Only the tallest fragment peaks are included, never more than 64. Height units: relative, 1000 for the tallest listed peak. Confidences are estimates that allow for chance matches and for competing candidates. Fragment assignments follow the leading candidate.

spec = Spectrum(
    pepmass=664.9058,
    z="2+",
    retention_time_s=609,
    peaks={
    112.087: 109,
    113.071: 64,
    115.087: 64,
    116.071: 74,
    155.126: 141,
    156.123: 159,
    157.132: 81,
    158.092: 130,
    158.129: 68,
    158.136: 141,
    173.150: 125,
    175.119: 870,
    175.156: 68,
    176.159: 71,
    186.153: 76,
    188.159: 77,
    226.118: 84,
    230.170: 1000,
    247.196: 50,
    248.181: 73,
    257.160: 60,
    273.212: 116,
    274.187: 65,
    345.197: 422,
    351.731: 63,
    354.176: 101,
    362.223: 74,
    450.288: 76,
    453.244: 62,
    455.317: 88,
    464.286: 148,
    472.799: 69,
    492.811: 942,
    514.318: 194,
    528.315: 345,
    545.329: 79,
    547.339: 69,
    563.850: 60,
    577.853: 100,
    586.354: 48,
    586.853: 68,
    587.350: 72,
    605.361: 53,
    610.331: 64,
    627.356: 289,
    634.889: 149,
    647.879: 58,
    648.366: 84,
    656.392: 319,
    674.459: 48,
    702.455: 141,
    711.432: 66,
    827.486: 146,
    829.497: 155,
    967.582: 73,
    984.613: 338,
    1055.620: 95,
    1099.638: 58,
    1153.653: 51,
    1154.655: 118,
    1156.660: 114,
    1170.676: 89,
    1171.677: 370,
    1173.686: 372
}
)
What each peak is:
112.087 → imm. R-NH3
158.092 → y1-NH3
175.119 → y1
226.118 → int PQ
230.170 → intact tag
257.160 → y2-NH3
274.187 → y2
345.197 → b1
354.176 → int PQQ
453.244 → int PQQV
455.317 → int K(tmt)P
464.286 → b4++
492.811 → y6++
528.315 → b5++
577.853 → b6++
610.331 → y5-NH3
627.356 → y5
656.392 → prec-NH3++
674.459 → a2
702.455 → b2
711.432 → int K(tmt)PQQ
967.582 → y6-NH3
984.613 → y6
1055.620 → b5
Rank 1: (tmt)-DK(tmt)PQQVR
Posterior probability: 90%
PTMs: a TMT 6/10/11-plex tag on the N-terminus and a TMT 6/10/11-plex tag on K2 | Theoretical neutral mass: 1327.7978 Da | Source protein: Collagen alpha-2(VI) chain (COL6A2, P12110) | Species: Homo sapiens | Neutral mass: 1327.797 Da

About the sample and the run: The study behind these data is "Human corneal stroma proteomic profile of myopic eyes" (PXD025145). The sample analysed here came from Homo sapiens. Experimental condition: run type: fraction series; material: corneal stroma tissue (surgical lenticule); clinical group: myopia; tmt channels: low myopia (3 pools) and high myopia (3 pools); fraction: fraction 8. The protein sample was treated with trypsin for digestion. MS instrument: Q Exactive | fragmentation: HCD.